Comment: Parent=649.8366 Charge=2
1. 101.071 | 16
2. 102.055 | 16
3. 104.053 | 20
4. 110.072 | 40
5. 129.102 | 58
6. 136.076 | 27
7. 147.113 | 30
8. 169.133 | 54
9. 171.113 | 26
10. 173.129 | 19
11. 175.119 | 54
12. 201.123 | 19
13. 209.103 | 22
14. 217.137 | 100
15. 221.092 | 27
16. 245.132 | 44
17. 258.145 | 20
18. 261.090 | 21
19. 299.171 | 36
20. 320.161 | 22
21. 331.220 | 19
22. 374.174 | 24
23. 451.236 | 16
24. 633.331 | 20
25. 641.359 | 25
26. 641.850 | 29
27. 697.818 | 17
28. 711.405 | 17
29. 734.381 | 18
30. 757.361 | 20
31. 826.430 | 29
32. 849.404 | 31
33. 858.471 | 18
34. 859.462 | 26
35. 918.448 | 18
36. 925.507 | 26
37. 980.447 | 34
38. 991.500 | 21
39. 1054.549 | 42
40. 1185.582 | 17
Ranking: {"IMEVDYSVSKK": "confident"}
PTMs: none | Error: -0.1 ppm | Share of listed intensity explained: 40% | Backbone bonds with an ion: 6 of 10 | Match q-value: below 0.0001 | Neutral mass: 1297.659 Da
Ion assignments:
Imm-E: 102.055
Imm-M: 104.053
y1-H2O+: 129.102
Imm-Y: 136.076
y1+: 147.113
a2+: 217.137
b2+: 245.132
b3+: 374.174
y6+: 711.405
y7+: 826.430
y8+: 925.507
y9+: 1054.549
y10+: 1185.582

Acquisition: Species listed for the study: Homo sapiens and Mus musculus. The proteins were cleaved with trypsin. The spectra were recorded on Q Exactive.